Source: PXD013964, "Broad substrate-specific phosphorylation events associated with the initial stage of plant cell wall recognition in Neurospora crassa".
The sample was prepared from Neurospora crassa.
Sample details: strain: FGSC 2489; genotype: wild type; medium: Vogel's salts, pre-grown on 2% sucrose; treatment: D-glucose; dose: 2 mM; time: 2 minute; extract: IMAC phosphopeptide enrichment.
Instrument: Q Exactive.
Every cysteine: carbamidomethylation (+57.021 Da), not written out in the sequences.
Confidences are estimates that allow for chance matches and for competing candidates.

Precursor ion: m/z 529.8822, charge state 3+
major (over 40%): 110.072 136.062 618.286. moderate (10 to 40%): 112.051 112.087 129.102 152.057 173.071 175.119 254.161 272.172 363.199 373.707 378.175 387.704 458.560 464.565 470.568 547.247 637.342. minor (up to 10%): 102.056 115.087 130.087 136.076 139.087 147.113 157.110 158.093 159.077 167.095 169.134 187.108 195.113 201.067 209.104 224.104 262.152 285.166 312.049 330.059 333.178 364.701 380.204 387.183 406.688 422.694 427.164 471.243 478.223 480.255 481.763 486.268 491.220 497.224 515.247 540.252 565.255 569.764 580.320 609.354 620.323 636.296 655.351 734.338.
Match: RPGS(ph)LSGHAS(ph)DTSR
Probability: 50%
Lower-ranked matches: RPGSLS(ph)GHAS(ph)DTSR, probability 45%
The doubt is over which residue is modified.
Observed mass: 1586.625 Da
Annotation (top candidate): 175.12 (y1), 262.15 (y2), 363.20 (y3), 478.22 (y4), 427.16 (y7++), 254.16 (b2), 157.11 (y1-H2O), 158.09 (y1-NH3), 547.25 (y5-H3PO4), 618.29 (y6-H3PO4), 378.18 (y7-H3PO4++), 406.69 (y8-H3PO4++), 380.20 (b4-H3PO4), 580.32 (b6-H3PO4), 637.34 (b7-H3PO4), 387.70 (b8-H3PO4++), 497.22 (precursor-H3PO4+++), 209.10 (HA internal), 110.07 (imm(H)), 112.09 (imm(R-NH3))